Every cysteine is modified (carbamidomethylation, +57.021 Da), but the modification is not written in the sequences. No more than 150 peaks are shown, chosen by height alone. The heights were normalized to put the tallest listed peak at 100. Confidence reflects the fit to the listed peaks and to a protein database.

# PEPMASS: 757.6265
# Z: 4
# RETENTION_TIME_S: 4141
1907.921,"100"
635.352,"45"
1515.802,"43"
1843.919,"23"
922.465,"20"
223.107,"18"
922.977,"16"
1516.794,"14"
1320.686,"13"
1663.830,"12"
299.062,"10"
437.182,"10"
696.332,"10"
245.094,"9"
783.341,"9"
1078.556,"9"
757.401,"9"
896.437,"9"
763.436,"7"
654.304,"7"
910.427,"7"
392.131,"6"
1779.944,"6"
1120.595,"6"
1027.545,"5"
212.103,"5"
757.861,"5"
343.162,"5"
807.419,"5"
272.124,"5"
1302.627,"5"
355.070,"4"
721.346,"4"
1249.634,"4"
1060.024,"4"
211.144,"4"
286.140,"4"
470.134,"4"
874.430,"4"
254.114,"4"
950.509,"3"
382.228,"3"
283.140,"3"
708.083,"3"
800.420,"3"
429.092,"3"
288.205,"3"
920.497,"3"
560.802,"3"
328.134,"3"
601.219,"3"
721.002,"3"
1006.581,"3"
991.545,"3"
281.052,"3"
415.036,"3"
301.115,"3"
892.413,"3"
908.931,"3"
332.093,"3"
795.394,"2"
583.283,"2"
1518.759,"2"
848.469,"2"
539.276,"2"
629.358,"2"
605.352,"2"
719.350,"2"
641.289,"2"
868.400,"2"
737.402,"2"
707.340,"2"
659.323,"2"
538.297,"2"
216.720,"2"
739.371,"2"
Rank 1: SYWLSTTAPLPM[Oxidation]M[Oxidation]PVAEDEIKPYISR
Assignment confidence: highly likely
Alternatives: none found
Mods: oxidation on M12 and oxidation on M13
Chemical formula: C137H211N31O42S2
Theoretical neutral mass: 3026.4769 Da
Precursor mass error: -0.0 ppm
Backbone bonds with an ion: 9 of 25
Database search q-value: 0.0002
Protein: Collagen alpha-2(IV) chain (COL4A2, P08572)
Residues: 1564-1589
Species: Homo sapiens
Measured neutral mass: 3026.477 Da
Fragment ions: 211.144 int PL | 223.107 a2+ | 245.094 int PM[Oxidation] | 382.228 y6++ | 392.131 int PM[Oxidation]M[Oxidation] | 437.182 b3+ | 538.297 y4+ | 560.802 y9++ | 635.352 y5+ | 763.436 y6+ | 892.413 b8-H2O+ | 910.427 b8+ | 1120.595 y9+ | 1249.634 y10+ | 1320.686 y11+ | 1663.830 y14+ | 1843.919 y16-CH4SO+ | 1907.921 b17+

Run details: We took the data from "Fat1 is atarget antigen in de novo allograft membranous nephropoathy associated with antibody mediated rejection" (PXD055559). The sample is from Homo sapiens. The sample: material: kidney allograft glomeruli (laser-microdissected, FFPE). Digestion was done with trypsin. The instrument was Q Exactive.